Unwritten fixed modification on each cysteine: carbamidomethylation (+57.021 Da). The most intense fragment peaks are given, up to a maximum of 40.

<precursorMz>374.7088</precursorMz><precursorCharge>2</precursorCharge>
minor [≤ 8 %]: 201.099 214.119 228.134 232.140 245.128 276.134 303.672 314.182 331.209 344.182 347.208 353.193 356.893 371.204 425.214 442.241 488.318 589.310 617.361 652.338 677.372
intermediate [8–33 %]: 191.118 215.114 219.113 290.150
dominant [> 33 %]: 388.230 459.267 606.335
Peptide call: AAFAGVGR, probability 99%
PTMs: none; Calculated mass: 747.4028 Da; Error: +0.4 ppm; Explained intensity: 94%; Cleavages seen: 6 of 7; Protein's organism: Chaetomium thermophilum; Precursor neutral mass: 747.403 Da; Order not fixed by the main ion series: G7-R8
Assigned peaks: 459.267 y5 | 388.230 y4 | 606.335 y6 | 191.118 internal-AF-CO | 219.113 internal-AF | 290.150 b3 | 215.114 y2-NH3 | 677.372 y7 | 232.140 y2 | 276.134 internal-FAG | 331.209 y3 | 442.241 y5-NH3 | 371.204 y4-NH3 | 314.182 y3-NH3 | 589.310 y6-NH3 | 303.672 y6^2+ | 214.119 internal-GVG | 228.134 internal-AGV

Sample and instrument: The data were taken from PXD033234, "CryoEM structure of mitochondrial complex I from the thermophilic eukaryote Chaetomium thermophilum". Species sampled: Thermochaetoides thermophila. Proteolytic enzyme: trypsin. Instrument: Orbitrap Fusion Lumos (fragmentation by HCD).